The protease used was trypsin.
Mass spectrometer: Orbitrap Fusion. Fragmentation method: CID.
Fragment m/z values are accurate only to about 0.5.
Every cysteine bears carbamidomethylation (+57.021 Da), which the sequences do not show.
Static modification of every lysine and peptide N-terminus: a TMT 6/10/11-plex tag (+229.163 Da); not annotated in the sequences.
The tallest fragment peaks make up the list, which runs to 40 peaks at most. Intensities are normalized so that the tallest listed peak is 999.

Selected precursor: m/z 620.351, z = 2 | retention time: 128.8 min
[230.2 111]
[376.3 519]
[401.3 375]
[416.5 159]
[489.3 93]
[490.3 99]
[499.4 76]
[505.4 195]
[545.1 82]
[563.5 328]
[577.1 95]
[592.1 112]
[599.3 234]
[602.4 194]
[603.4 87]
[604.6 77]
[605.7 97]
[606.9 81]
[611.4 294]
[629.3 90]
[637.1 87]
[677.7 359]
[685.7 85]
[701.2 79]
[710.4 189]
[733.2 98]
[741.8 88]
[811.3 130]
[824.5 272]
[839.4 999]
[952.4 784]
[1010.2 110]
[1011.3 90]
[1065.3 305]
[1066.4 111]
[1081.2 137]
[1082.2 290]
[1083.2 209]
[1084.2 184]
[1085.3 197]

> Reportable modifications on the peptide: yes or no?
No reportable modification.

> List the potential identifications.
GEFFELIR (0.99)

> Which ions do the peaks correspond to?
401.3: y3+ +LIR
677.7: y5+ +FE
824.5: y6+ +F
416.5: b2+ +GE
563.5: b3+ +F
710.4: b4+ +F
839.4: b5+ +E
952.4: b6+ +L
545.1: b3-H2O+
611.4: p-H2O++